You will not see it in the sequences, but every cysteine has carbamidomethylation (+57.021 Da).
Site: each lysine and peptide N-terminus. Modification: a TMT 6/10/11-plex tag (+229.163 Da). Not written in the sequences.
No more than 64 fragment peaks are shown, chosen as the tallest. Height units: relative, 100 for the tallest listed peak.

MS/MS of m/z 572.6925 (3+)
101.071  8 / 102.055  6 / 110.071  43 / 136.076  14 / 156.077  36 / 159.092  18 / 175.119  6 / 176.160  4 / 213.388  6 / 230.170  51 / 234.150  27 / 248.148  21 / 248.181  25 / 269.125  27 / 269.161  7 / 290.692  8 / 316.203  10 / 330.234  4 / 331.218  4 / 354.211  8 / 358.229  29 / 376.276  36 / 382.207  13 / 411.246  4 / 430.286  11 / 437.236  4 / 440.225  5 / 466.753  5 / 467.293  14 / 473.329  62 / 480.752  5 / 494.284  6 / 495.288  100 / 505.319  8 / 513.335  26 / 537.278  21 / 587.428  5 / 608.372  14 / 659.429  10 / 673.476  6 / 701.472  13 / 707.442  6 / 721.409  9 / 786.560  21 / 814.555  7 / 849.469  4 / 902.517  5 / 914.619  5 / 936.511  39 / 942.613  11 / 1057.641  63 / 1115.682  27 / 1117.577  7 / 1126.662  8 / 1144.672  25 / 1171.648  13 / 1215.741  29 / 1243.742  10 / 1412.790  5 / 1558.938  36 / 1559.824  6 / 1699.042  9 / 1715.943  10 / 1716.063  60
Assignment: KNIQDSVPK
Posterior probability: 99%
Next best: none found
Calculated mass: 1715.0550 Da | Mass error: +0.4 ppm | Bonds covered: 8 of 8 | Protein's organism: Homo sapiens | Measured neutral mass: 1715.056 Da
Peak labels: 101.071 = imm(Q) | 230.170 = intact tag | 376.276 = y1 | 473.329 = y2 | 587.428 = b1 | 659.429 = y4 | 673.476 = a2 | 701.472 = b2 | 786.560 = a3 | 814.555 = b3 | 902.517 = y6 | 914.619 = a4 | 942.613 = b4 | 1057.641 = b5 | 1126.662 = b6-H2O | 1144.672 = b6 | 1215.741 = a7 | 1243.742 = b7 | 1716.063 = parent

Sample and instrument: The sample is from Homo sapiens. Digestion: trypsin. Mass spectrometer used: Q Exactive HF-X. Processing: isotope clusters collapsed and converted to charge 1; other peaks left as measured.